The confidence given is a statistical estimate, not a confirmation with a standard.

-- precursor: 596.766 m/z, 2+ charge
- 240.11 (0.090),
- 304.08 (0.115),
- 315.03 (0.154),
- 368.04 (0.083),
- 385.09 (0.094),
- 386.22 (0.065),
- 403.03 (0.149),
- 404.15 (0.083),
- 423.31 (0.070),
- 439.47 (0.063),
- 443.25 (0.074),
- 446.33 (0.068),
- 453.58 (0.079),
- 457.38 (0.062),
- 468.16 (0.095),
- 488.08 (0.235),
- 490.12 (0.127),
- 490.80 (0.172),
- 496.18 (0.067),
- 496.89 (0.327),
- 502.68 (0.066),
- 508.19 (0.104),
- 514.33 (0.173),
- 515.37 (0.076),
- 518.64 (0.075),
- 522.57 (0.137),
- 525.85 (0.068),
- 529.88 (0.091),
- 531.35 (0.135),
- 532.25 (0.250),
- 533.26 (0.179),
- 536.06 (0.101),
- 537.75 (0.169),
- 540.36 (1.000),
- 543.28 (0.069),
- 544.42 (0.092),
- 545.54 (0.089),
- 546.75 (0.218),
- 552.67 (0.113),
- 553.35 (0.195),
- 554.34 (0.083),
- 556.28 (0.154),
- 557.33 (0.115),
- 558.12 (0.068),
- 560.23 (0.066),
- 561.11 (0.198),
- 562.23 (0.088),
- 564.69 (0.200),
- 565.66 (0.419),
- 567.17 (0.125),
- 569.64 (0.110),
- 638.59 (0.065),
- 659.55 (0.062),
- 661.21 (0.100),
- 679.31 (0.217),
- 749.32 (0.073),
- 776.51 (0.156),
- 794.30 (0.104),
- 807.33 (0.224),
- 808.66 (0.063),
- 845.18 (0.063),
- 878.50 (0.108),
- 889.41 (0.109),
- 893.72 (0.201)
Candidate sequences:
- [Acetyl]-ASGGAQM[Oxidation]EVER 0.99
Explained intensity: 35%
Backbone bonds with an ion: 9 of 10
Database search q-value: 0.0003
Precursor neutral mass: 1191.517 Da
Order taken from the database: E10-R11
Assignments:
| m/z | ion |
|---|---|
| 304.08 | y2 |
| 403.03 | y3 |
| 532.25 | y4 |
| 679.31 | y5 |
| 807.33 | y6 |
| 878.50 | y7 |
| 468.16 | y8++ |
| 496.89 | y9++ |
| 540.36 | y10++ |
| 315.03 | b4 |
| 661.21 | b7 |
| 889.41 | b9 |
| 240.11 | b3-H2O |
| 368.04 | b5-H2O |
| 496.18 | b6-H2O |

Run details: The study covers Triticum aestivum and [Pennisetum] glaucum subsp. monodii. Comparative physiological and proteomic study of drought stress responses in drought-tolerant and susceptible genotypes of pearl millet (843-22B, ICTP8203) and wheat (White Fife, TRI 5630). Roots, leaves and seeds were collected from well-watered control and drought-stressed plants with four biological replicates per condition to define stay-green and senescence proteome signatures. Sample conditions: extract: total protein, SDS-PAGE pre-fractionated, in-gel tryptic digest. Proteins were digested with trypsin. Which instrument and fragmentation? LTQ Orbitrap Elite and CID. Fragment m/z values are accurate only to about 0.5.